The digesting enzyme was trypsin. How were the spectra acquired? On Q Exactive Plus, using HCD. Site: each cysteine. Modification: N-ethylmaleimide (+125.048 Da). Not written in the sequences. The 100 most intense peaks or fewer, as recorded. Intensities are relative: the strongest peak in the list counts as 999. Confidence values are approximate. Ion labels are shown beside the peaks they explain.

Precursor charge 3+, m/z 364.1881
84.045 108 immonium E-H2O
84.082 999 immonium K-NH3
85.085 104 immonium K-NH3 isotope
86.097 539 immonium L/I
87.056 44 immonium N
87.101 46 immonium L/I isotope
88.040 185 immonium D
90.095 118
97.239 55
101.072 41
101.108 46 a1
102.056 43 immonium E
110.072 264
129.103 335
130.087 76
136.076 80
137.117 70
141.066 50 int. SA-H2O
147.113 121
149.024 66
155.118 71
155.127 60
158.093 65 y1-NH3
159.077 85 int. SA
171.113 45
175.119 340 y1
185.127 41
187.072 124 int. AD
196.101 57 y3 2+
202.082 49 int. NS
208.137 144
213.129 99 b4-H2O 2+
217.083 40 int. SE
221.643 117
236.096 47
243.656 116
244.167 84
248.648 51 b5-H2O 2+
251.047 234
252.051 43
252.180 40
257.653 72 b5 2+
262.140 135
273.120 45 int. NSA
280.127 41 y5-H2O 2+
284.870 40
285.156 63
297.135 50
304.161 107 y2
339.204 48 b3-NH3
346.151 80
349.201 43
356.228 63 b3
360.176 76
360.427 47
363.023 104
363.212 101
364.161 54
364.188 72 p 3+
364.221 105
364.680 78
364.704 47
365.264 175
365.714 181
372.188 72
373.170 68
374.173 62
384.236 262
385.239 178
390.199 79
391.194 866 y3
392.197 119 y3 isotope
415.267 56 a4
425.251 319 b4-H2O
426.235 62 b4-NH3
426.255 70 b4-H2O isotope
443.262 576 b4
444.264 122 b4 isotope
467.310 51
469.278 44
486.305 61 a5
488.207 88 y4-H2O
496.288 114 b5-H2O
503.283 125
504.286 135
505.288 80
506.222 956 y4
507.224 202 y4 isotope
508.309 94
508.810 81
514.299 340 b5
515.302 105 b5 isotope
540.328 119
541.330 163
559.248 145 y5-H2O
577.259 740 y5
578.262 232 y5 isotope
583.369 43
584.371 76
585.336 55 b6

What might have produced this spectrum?
KINSAADSER
Reliability: high, 99%

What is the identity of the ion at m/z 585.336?
That's b6 at m/z 585.336, in other words the first 6 residues (KINSAA), charge 1+.

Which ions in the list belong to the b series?
b3, b4, b5 and b6.

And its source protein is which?
Replication protein A 70 kDa DNA-binding subunit (RPA1, Q24492), residues 32 to 41.

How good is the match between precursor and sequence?
Calculation gives m/z 364.1878, hence an error of +0.9 ppm.